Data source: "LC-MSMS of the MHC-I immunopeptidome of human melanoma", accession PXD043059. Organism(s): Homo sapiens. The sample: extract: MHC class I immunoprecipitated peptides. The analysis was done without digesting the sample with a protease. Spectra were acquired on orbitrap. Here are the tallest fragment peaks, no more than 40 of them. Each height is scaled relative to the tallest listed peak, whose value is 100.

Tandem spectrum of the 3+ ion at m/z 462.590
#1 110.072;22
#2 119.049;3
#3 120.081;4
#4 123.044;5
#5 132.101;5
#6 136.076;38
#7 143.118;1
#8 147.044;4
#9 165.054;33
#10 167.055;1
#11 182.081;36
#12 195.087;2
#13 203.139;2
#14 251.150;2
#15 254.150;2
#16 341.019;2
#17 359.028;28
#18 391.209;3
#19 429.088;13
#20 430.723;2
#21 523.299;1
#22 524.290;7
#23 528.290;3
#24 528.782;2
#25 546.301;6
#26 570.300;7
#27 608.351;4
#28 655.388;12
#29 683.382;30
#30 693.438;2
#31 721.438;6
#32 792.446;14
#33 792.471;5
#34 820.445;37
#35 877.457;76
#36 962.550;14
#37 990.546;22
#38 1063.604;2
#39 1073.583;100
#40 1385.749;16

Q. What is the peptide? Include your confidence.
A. RVEANLHGLTLY
Match confidence: 99%
Not ruled out: none in contention

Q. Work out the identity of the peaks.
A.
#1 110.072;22 immonium H
#2 119.049;3 ?
#3 120.081;4 b(2)-NH3++
#4 123.044;5 ?
#5 132.101;5 ?
#6 136.076;38 immonium Y
#7 143.118;1 ?
#8 147.044;4 ?
#9 165.054;33 ?
#10 167.055;1 ?
#11 182.081;36 y(1)
#12 195.087;2 HG internal
#13 203.139;2 ?
#14 251.150;2 LH internal
#15 254.150;2 ?
#16 341.019;2 ?
#17 359.028;28 ?
#18 391.209;3 ?
#19 429.088;13 ?
#20 430.723;2 b(8)-NH3++
#21 523.299;1 ?
#22 524.290;7 ?
#23 528.290;3 ?
#24 528.782;2 ?
#25 546.301;6 b(10)++
#26 570.300;7 b(5)
#27 608.351;4 ?
#28 655.388;12 a(6)
#29 683.382;30 b(6)
#30 693.438;2 ?
#31 721.438;6 ?
#32 792.446;14 a(7)
#33 792.471;5 ?
#34 820.445;37 b(7)
#35 877.457;76 b(8)
#36 962.550;14 a(9)
#37 990.546;22 b(9)
#38 1063.604;2 ?
#39 1073.583;100 b(10)-H2O
#40 1385.749;16 p

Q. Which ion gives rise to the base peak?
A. That peak, m/z 1073.583, is b(10)-H2O: the first 10 residues (RVEANLHGLT), charge 1+ after loss of water.

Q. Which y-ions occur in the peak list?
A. y1.

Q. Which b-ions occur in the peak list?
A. b5, b6, b7, b8, b9 and b10.

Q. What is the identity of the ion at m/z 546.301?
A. m/z: 546.301 | Ion: b(10)++ | Description: the first 10 residues (RVEANLHGLT), charge 2+